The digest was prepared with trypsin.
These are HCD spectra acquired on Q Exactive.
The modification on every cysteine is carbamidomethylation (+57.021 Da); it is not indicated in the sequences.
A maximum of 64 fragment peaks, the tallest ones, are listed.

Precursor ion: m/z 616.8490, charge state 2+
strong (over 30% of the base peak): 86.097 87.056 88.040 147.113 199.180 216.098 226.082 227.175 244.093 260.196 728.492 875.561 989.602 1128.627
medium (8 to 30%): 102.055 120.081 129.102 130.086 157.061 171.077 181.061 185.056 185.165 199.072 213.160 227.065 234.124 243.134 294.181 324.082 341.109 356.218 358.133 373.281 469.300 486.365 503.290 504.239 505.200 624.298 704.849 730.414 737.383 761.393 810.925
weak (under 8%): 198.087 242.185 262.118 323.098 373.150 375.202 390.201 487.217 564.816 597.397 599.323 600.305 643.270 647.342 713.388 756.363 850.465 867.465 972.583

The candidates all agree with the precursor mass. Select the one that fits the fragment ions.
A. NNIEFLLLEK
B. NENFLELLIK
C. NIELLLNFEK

Option B. Count the b and y ions that match: 1 for A, 10 for B and 2 for C.

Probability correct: 99%
Peaks accounted for:
  147.113 y1
  260.196 y2
  373.281 y3
  486.365 y4
  728.492 y6
  875.561 y7
  989.602 y8
  244.093 b2
  358.133 b3
  505.200 b4
  129.102 y1-H2O
  130.086 y1-NH3
  242.185 y2-H2O
  597.397 y5-H2O
  972.583 y8-NH3
  226.082 b2-H2O
  227.065 b2-NH3
  341.109 b3-NH3
  87.056 a1
  216.098 a2
  199.180 internal-LL-CO
  227.175 internal-LL
  234.124 internal-NF-CO
  243.134 internal-LE
  262.118 internal-NF
  356.218 internal-LEL
  375.202 internal-NFL
  390.201 internal-FLE
  469.300 internal-LELL
  503.290 internal-FLEL
  86.097 Imm-L/I
  102.055 Imm-E
  120.081 Imm-F